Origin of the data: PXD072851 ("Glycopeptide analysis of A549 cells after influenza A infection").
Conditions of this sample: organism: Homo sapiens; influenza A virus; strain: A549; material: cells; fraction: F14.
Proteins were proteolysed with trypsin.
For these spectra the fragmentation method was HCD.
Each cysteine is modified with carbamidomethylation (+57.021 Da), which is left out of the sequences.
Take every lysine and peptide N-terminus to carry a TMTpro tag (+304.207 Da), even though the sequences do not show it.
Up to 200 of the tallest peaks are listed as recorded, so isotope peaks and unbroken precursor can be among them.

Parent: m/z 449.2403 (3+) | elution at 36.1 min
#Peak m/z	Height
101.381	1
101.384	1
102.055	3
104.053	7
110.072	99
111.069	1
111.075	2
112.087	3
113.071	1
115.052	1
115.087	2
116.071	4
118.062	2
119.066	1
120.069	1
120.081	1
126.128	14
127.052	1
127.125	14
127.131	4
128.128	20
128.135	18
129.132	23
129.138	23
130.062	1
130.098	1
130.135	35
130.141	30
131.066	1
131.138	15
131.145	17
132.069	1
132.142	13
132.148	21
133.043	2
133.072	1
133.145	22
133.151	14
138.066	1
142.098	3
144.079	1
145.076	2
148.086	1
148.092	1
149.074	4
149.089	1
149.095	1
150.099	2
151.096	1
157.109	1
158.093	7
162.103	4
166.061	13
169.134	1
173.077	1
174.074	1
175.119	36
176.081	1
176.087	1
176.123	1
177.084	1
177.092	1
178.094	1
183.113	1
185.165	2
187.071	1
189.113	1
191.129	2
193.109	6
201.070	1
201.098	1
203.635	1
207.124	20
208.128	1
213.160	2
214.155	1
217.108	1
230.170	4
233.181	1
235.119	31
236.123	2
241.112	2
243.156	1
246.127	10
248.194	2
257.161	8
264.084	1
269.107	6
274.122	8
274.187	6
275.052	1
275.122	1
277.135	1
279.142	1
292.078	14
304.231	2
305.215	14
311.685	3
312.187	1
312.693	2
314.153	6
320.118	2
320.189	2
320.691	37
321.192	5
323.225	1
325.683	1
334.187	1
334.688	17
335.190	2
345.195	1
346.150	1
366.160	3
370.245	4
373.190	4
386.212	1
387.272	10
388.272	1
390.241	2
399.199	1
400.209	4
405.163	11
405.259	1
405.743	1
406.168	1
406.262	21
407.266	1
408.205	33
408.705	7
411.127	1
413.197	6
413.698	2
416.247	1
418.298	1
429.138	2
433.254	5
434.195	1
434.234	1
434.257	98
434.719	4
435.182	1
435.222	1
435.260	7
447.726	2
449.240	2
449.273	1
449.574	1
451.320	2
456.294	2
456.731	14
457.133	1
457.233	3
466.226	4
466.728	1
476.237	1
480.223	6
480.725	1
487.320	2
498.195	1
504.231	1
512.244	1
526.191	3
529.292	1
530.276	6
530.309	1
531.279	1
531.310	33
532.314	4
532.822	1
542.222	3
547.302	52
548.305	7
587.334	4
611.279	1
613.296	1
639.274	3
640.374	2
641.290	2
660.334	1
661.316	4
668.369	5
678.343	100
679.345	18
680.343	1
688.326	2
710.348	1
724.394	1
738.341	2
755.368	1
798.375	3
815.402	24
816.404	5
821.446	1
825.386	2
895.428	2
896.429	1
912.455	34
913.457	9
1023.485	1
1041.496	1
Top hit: EPHMCLVR (0.99)
Chemical formula: C51[13C]7H97N15[15N]2O15S2; Calculated monoisotopic mass: 1344.6967 Da; Bonds covered: 7 of 7; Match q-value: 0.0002; Neutral mass: 1344.699 Da
Marked peaks: immonium E at 102.055 | immonium M at 104.053 | immonium H at 110.072 | immonium H 13C at 111.075 | immonium R-NH3 at 112.087 | reporter at 126.128 | reporter at 127.125 | reporter at 127.131 | reporter at 128.128 | reporter at 128.135 | reporter at 129.132 | reporter at 129.138 | reporter at 130.135 | reporter at 130.141 | reporter at 131.138 | reporter at 131.145 | reporter at 132.142 | reporter at 132.148 | immonium C(cam) at 133.043 | reporter at 133.145 | reporter at 133.151 | y1-H2O+ at 157.109 | y1-NH3+ at 158.093 | y1+ at 175.119 | y1+ 13C at 176.123 | LV-CO internal at 185.165 | PH-CO internal at 207.124 | PH-CO internal 13C at 208.128 | LV internal at 213.160 | PH internal at 235.119 | PH internal 13C at 236.123 | HM-CO internal at 241.112 | CL-CO internal at 246.127 | y2-NH3+ at 257.161 | MC-CO internal at 264.084 | HM internal at 269.107 | CL internal at 274.122 | y2+ at 274.187 | CL internal 13C at 275.122 | MC internal at 292.078 | cleaved tag at 305.215 | b3-H2O++ at 325.683 | b3++ at 334.688 | b3++ 13C at 335.190 | PHM internal at 366.160 | y3-NH3+ at 370.245 | CLV internal at 373.190 | y3+ at 387.272 | y3+ 13C at 388.272 | b4++ at 400.209 | MCL internal at 405.163 | MCL internal 13C at 406.168 | a1+ at 406.262 | a1+ 13C at 407.266 | y6++ at 408.205 | y6++ 13C at 408.705 | HMC internal at 429.138 | b1+ at 434.257 | p+++ at 449.240 | p+++ 13C at 449.574 | y7++ at 456.731 | y7++ 13C at 457.233 | b5++ at 480.223 | b5++ 13C at 480.725 | MCLV internal at 504.231 | PHMC internal at 526.191 | y4-H2O+ at 529.292 | y4-NH3+ at 530.276 | y4-NH3+ 13C at 531.279 | b2+ at 531.310 | b2+ 13C at 532.314 | HMCL internal at 542.222 | y4+ at 547.302 | y4+ 13C at 548.305 | PHMCL internal at 639.274 | a3+ at 640.374 | y5-NH3+ at 661.316 | b3+ at 668.369 | y5+ at 678.343 | y5+ 13C at 679.345 | y5+ 13C2 at 680.343 | PHMCLV internal at 738.341 | y6-NH3+ at 798.375 | y6+ at 815.402 | y6+ 13C at 816.404 | y7-NH3+ at 895.428 | y7-NH3+ 13C at 896.429 | y7+ at 912.455 | y7+ 13C at 913.457